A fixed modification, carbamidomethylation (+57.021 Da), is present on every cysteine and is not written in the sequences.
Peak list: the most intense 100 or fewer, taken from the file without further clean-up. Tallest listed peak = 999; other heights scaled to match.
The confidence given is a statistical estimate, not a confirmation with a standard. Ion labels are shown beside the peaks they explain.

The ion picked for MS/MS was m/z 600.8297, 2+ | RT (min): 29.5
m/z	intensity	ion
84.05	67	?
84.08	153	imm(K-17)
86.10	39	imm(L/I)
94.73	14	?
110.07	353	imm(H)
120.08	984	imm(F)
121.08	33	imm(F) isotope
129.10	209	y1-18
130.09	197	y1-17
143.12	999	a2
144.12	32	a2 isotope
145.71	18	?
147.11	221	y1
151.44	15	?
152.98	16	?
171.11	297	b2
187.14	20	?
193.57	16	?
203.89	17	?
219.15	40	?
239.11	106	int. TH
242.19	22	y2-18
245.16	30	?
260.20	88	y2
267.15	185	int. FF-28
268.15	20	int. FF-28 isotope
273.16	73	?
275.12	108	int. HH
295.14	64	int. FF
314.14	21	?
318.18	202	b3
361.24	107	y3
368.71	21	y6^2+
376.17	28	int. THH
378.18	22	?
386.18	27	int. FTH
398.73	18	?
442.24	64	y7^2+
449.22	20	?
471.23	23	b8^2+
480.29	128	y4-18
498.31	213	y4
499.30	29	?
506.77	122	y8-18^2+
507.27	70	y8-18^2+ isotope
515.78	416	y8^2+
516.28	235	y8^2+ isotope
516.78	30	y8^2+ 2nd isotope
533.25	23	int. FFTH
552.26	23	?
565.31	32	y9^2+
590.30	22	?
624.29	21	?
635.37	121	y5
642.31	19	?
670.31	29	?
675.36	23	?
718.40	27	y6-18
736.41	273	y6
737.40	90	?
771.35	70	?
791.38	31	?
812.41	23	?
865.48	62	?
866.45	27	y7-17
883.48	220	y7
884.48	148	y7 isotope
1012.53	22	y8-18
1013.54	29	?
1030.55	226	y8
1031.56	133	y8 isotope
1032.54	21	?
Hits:
1. AVFFTHHTLK | near certain, 99%
Modified residues: none | Formula: C58H85N15O13 | Precursor mass error: -0.2 ppm | Matched intensity: 89% | Precursor neutral mass: 1199.645 Da | Order taken from the database: none

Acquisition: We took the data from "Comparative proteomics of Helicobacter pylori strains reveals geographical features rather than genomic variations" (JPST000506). Recorded for this sample: organism: Helicobacter pylori. Enzyme: trypsin.